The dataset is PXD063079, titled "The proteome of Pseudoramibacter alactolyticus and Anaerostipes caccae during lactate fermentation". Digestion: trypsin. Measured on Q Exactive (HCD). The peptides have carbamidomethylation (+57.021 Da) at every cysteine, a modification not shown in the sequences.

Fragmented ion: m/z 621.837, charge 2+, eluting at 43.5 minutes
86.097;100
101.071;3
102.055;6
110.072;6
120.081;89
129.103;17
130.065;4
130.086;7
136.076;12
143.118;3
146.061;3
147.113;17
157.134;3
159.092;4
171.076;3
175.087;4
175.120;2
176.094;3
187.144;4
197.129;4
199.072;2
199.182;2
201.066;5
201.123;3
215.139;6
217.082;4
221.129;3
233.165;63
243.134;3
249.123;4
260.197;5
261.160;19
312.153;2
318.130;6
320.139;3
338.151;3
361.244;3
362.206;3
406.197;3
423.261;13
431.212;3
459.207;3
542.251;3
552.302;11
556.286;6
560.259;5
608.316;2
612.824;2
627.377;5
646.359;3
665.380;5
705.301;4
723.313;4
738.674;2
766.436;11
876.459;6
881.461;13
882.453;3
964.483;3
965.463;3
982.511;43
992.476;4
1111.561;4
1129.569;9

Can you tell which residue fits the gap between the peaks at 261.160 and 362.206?
Gap 101.046: threonine (T), residue mass 101.048.

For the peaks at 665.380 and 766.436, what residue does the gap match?
The gap amounts to 101.056; the matching residue is threonine (T) at residue mass 101.048.

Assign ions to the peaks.
147.11 y1, 260.20 y2, 423.26 y3, 552.30 y4, 665.38 y5, 766.44 y6, 881.46 y7, 982.51 y8, 1129.57 y9, 261.16 b2, 362.21 b3, 129.10 y1-H2O, 130.09 y1-NH3, 1111.56 y9-H2O, 556.29 y9-H2O^2+, 965.46 b8-H2O, 233.17 a2, 612.82 prec-H2O^2+, 187.14 int(TI-CO), 197.13 int(TI-H2O), 199.07 int(TD-H2O), 215.14 int(TI), 217.08 int(TD), 221.13 int(FT-CO), 243.13 int(IE), 249.12 int(FT), 318.13 int(TDT), 406.20 int(IEY), 431.21 int(TDTI), 459.21 int(DTIE), 86.10 imm L/I, 102.06 imm E, 120.08 imm F, 136.08 imm Y

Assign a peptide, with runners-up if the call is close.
{"LFTDTIEYLK": 0.99}

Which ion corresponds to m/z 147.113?
At m/z 147.113: y1, corresponding to the last residue (K), charge 1+.

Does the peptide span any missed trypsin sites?
Missed sites: 0.